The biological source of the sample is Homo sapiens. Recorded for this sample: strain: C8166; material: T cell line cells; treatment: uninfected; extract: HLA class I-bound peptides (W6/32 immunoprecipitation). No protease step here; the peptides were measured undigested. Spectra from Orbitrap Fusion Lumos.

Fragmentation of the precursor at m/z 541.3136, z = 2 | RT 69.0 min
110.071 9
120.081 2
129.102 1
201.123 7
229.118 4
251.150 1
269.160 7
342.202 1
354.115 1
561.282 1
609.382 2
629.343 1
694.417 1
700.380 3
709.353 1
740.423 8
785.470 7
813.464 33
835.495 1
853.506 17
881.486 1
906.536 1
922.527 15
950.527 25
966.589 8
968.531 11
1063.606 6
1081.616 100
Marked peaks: 269.160 -> y2 +HL, 609.382 -> y5 +RAL, 740.423 -> y6 +M, 853.506 -> y7 +L, 966.589 -> y8 +L, 229.118 -> b2 +DL, 342.202 -> b3 +L, 629.343 -> b5 +MR, 700.380 -> b6 +A, 813.464 -> b7 +L, 950.527 -> b8 +H, 251.150 -> y2-H2O, 201.123 -> a2, 785.470 -> a7, 922.527 -> a8, 1081.616 -> precursor, 110.071 -> imm. H
Top hit: DLLMRALHL
How sure: 99%
Modifications: none | Molecular formula: C48H84N14O12S | Calculated mass: 1080.6114 Da | Mass error: +1.2 ppm | Matched intensity: 89% | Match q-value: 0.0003 | Source protein: E3 SUMO-protein ligase PIAS2 (PIAS2, O75928) | Protein's organism: Homo sapiens